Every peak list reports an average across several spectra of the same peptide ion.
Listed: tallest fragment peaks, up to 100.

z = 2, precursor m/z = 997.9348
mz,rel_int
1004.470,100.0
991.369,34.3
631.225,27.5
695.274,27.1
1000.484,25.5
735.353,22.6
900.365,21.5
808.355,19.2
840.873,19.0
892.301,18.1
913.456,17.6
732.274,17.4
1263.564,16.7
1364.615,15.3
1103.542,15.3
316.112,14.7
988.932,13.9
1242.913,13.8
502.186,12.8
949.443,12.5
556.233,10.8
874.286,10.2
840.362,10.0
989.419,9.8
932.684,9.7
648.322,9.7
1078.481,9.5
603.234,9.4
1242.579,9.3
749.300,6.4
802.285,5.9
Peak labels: y5 695.27, y6 +I 808.36, y8 +PV 1004.47, y9 +V 1103.54, y10 +C(+57.02) 1263.56, y11 +T 1364.62, y13++ +WE 840.36, b3 +DAE 316.11, b4 +W 502.19, b5 +E 631.23, b6 +T 732.27, b7 +C(+57.02) 892.30, b8 +V 991.37, b7-H2O 874.29, a5 603.23, precursor-NH3++ 989.42, y13++ iso1 840.87
Candidate sequences:
1. DAEWETC(+57.02)VPVIDC(+57.02)SWK, probability 0.99
Mods: carbamidomethylation on C7 and carbamidomethylation on C13; Elemental formula: C87H127N21O29S2; Theoretical neutral mass: 1993.8550 Da; Matched intensity: 67%

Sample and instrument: Organism(s): Zea mays. These are CID spectra.